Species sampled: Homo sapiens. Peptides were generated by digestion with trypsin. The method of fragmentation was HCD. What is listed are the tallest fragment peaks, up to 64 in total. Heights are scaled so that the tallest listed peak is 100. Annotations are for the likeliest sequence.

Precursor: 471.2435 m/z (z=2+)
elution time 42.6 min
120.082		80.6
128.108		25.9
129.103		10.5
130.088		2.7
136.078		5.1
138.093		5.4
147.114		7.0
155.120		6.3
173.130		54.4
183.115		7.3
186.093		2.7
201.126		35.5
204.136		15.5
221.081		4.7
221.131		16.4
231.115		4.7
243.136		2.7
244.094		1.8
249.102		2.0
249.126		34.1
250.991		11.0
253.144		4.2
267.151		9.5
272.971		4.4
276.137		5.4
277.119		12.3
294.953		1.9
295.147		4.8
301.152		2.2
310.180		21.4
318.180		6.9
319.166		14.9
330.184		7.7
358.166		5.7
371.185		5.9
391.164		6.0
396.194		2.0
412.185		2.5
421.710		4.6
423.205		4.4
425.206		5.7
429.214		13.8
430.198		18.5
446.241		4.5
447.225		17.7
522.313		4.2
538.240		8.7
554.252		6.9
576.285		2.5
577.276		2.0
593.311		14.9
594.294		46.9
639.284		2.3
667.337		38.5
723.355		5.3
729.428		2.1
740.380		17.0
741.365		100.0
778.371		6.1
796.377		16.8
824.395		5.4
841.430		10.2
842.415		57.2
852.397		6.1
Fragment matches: immonium F (120.082); y_1-H2O (129.103); y_1-NH3 (130.088); y_1 (147.114); a_2 (173.130); b_2-H2O (183.115); b_2 (201.126); y_2 (204.136); internal TF-CO (221.131); internal TF-H2O (231.115); internal QN[+0.9840] (244.094); internal TF (249.126); internal FF-CO (267.151); internal FQ (276.137); internal FF (295.147); y_3-H2O (301.152); y_3 (319.166); b_3-H2O (330.184); y_6^2 (371.185); internal FQN[+0.9840] (391.164); internal TFF (396.194); y_7^2 (421.710); internal FFQ (423.205); y_4-H2O (429.214); y_4-NH3 (430.198); y_4 (447.225); y_5 (594.294); y_6 (741.365); y_7-H2O (824.395); y_7 (842.415)
Likeliest peptide: VTFFQN[+0.9840]GK
Confidence: 0.95
Alternative assignments: VTFFQ[+0.9840]NGK - 0.05
These differ only in where the modification sits.
Formula: C44H64N10O13; Explained intensity: 68%; Observed mass: 940.472 Da